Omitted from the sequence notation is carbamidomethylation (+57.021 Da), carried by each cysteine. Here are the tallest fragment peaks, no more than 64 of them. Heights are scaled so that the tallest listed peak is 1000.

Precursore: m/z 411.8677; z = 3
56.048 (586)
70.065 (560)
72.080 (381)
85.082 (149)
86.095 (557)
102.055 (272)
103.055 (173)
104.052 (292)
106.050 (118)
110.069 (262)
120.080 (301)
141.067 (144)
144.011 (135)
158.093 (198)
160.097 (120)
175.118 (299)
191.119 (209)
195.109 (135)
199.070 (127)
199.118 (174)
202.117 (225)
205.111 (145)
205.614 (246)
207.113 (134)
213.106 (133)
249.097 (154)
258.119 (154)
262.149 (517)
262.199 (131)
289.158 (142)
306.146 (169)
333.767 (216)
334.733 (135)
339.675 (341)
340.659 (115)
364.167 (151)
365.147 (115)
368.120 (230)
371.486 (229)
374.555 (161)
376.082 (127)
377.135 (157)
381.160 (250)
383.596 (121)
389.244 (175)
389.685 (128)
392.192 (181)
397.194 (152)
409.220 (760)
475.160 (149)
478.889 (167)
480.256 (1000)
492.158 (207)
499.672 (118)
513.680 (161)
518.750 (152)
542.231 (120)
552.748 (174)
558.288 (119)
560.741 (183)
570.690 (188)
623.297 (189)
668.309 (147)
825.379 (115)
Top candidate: LEHWGMAFSR [almost certain, 99%]
Modified residues: none | Elemental formula: C56H80N16O14S | Calculated mass: 1232.5761 Da | Precursor error: +4.2 ppm | Explained intensity: 38% | Cleavages seen: 6 of 9 | From protein: succinate dehydrogenase (sdhA, I3R8D5) | Residues the ladder does not order: L1-W4
Labelled peaks: 175.118 is y1, 262.149 is y2, 409.220 is y3, 205.111 is y3++, 480.256 is y4, 668.309 is y6, 623.297 is b5, 825.379 is b7, 158.093 is y1-NH3, 392.192 is y3-NH3, 306.146 is internal AFS, 86.095 is imm. L/I, 102.055 is imm. E, 104.052 is imm. M, 110.069 is imm. H, 120.080 is imm. F

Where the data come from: Organism(s): Haloferax mediterranei ATCC 33500. The sample: strain: R-4 (ATCC 33500); material: membrane fraction (detergent micelles); genotype: wild type; treatment: anaerobic with 50 mM nitrate (denitrifying); time: 6 days anaerobic incubation; medium: 20% salt water with 0.5% yeast extract; extract: Triton X-100 solubilised membrane proteins; method: reversed-phase peptide LC, positive ESI QTOF, Auto MS/MS. Protease used: trypsin. Precursors were fragmented using CID.